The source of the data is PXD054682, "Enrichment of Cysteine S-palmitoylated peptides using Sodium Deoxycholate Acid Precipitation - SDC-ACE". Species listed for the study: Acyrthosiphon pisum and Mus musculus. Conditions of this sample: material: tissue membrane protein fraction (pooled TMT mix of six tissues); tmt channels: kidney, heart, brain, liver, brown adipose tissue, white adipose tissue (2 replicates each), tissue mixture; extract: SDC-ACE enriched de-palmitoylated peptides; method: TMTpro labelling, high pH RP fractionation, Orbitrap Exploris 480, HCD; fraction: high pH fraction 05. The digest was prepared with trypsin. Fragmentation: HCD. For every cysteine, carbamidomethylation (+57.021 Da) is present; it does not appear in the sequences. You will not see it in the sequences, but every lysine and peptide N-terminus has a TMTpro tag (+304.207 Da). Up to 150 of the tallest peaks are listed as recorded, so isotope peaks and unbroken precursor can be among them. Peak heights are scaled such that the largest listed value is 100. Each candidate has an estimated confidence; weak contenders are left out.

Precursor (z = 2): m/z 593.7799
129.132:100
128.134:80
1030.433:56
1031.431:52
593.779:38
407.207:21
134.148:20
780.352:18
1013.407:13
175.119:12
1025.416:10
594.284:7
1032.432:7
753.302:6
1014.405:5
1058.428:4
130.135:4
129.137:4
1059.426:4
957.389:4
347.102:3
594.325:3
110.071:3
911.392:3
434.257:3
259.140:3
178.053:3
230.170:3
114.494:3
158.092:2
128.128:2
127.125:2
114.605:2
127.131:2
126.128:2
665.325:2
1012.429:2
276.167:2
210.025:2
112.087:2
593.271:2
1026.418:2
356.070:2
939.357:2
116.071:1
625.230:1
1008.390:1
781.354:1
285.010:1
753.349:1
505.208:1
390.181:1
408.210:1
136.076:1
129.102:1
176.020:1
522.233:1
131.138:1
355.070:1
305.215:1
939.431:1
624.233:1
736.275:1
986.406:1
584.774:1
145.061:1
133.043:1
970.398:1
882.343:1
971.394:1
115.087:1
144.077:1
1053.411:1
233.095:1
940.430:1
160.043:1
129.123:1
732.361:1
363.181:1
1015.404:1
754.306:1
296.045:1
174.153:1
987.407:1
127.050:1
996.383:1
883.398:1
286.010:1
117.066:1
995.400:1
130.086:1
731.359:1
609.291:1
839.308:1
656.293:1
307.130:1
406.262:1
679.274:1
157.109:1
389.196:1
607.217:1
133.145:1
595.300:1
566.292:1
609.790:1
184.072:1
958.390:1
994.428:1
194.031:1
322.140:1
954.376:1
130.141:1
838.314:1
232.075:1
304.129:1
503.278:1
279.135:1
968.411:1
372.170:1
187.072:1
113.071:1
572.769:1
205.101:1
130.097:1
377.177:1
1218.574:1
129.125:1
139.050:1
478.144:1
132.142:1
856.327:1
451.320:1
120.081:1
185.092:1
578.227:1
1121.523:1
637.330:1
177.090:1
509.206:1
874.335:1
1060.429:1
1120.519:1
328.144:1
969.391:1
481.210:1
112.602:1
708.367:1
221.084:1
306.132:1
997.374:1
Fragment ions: 175.119 = y1, 276.167 = y2, 407.207 = y3, 522.233 = y4, 753.302 = y6, 434.257 = b1, 665.325 = b3, 780.352 = b4, 911.392 = b5, 157.109 = y1-H2O, 158.092 = y1-NH3, 259.140 = y2-NH3, 389.196 = y3-H2O, 390.181 = y3-NH3, 505.208 = y4-NH3, 736.275 = y6-NH3, 994.428 = b6-H2O, 406.262 = a1, 566.292 = a2, 637.330 = a3, 883.398 = a5, 584.774 = precursor-H2O++, 593.779 = precursor++, 347.102 = internal-CAD, 478.144 = internal-CADM, 112.087 = imm(R-NH3), 133.043 = imm(C(cam)), 305.215 = whole tag, 126.128 = reporter ion, 127.125 = reporter ion, 127.131 = reporter ion, 128.128 = reporter ion, 128.134 = reporter ion, 129.125 = reporter ion, 129.132 = reporter ion, 129.137 = reporter ion, 130.135 = reporter ion, 130.141 = reporter ion, 131.138 = reporter ion, 132.142 = reporter ion, 133.145 = reporter ion, 134.148 = reporter ion, 408.210 = y3 isotope, 594.284 = precursor++ isotope, 754.306 = y6 isotope, 781.354 = b4 isotope
Top candidate: ECADMTR
P(correct): 0.99
Molecular formula: C40[13C]7H80N12[15N]2O17S2
Explained intensity: 60%
Bond coverage: 5 of 6
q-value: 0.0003
Stretches of unproven order: C2-A3